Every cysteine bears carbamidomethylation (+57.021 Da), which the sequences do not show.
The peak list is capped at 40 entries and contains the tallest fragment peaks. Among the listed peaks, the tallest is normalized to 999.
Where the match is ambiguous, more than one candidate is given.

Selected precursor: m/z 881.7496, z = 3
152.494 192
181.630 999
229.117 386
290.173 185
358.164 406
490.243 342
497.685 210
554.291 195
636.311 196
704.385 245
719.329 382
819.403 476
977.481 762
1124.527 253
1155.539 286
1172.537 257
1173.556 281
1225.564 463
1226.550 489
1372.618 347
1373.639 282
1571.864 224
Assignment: VEEIM(+15.99)TPIENVFTM(+15.99)SADTILDDK (prob. 99%)
Mass error: -2.8 ppm | Explained intensity: 59% | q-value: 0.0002 | Protein's organism: Saccharomyces cerevisiae
Peak annotations:
- b2, 229.117
- b3, 358.164
- y4, 490.243
- y6, 704.385
- b6, 719.329
- y7, 819.403
- y9, 977.481
- y10, 1124.527
- b10-NH3, 1155.539
- b10, 1172.537
- y11, 1225.564
- y12, 1372.618

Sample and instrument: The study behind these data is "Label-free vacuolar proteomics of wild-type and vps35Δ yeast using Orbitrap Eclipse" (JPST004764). Origin (species): Saccharomyces cerevisiae. The study asks which proteins, especially retromer cargoes, accumulate in the vacuole when the retromer subunit Vps35 is missing. Vacuoles were isolated from wild-type and vps35 deletion budding yeast grown to stationary phase and compared by label-free proteomics. Sample details: strain: BY4741; material: isolated vacuoles; genotype: wild type; time: stationary phase. The enzyme used for digestion was trypsin. Mass spectrometer: Orbitrap Eclipse. Fragmentation method: HCD.